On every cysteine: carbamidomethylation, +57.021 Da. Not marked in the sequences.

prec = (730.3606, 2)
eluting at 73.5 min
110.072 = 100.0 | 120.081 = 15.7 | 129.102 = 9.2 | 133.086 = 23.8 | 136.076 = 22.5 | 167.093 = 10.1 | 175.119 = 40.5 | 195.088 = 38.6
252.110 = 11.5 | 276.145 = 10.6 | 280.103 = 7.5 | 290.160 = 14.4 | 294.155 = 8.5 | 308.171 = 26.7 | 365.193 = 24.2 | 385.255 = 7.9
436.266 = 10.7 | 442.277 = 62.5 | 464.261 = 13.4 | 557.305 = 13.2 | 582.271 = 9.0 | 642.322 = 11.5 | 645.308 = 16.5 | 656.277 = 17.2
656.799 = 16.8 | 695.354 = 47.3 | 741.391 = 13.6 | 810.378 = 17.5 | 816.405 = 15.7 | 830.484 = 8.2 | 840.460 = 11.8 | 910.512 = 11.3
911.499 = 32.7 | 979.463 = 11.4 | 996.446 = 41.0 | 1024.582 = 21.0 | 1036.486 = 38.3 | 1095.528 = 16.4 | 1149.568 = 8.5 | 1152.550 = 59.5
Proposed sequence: LGHGVWDLMFER
Estimated probability: 99%
Modified residues: none | Monoisotopic mass: 1458.7078 Da | Precursor error: -0.8 ppm | Bonds covered: 8 of 11 | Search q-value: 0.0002 | Residues whose order the peaks leave open: L1-G2, M9-E11
Matched peaks:
| m/z | ion |
|---|---|
| 175.12 | y1 |
| 582.27 | y4 |
| 695.35 | y5 |
| 810.38 | y6 |
| 1095.53 | y8 |
| 1152.55 | y9 |
| 645.31 | y10++ |
| 308.17 | b3 |
| 365.19 | b4 |
| 464.26 | b5 |
| 290.16 | b3-H2O |
| 436.27 | a5 |
| 167.09 | internal GH-CO |
| 195.09 | internal GH |
| 252.11 | internal GHG |
| 294.16 | internal HGV |
| 110.07 | Imm-H |
| 120.08 | Imm-F |

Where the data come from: Cleavage enzyme: trypsin. Which instrument and fragmentation? Q Exactive HF and HCD.